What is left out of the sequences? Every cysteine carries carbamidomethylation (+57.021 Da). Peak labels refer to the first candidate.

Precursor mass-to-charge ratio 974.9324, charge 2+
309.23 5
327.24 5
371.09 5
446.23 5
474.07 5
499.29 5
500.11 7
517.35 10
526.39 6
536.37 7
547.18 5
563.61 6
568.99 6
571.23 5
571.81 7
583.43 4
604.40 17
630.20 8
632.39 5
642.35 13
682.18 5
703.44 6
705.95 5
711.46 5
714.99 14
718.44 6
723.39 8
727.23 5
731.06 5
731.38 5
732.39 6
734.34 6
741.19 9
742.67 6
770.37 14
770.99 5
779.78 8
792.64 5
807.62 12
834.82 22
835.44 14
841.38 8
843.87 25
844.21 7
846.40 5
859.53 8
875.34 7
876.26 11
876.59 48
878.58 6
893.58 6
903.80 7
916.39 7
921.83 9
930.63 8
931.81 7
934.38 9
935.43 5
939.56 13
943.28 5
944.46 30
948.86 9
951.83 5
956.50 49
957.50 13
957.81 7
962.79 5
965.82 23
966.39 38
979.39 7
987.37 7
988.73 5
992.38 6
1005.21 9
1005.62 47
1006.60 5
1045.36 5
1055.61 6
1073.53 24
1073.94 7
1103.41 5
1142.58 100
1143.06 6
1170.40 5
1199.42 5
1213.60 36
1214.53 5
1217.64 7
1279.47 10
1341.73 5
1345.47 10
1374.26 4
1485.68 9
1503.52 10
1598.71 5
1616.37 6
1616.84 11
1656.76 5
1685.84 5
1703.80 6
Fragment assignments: 446.23: y4, 499.29: y5-18, 517.35: y5, 604.40: y6, 714.99: y14(2+), 718.44: b6-18, 732.39: y7, 770.37: y15-18(2+), 779.78: y15(2+), 807.62: b7, 859.53: y9-17, 876.59: y9, 916.39: a8, 944.46: b8, 966.39: p-18(2+), 1005.62: y10, 1006.60: y10 iso1, 1073.53: b9, 1142.58: y11, 1199.42: b11-18, 1213.60: y12, 1214.53: y12 iso1, 1217.64: b11, 1341.73: y13, 1345.47: b12, 1485.68: b14-18, 1503.52: b14, 1598.71: b15-18, 1616.84: b15, 1685.84: b16-18, 1703.80: b16
First choice: FDEESQAHEGSQSALSAR
Probability: 0.99
Other possibilities: n/a
Molecular formula: C79H121N25O33
Calculated monoisotopic mass: 1947.8559 Da
Precursor mass error: -2.9 ppm
Share of listed intensity explained: 48%
Cleavages seen: 13 of 17
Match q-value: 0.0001
Measured neutral mass: 1947.850 Da

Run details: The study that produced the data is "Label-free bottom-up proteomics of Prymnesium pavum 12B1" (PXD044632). Source species: Prymnesium parvum. Sample conditions: strain: 12B1; material: lyophilized cell pellet; extract: tryptic peptides (urea/SDS lysate). For digestion, trypsin was used. The instrument in this experiment was Orbitrap Fusion; ions were fragmented by CID. The fragment scans are low resolution (about ±0.5 m/z).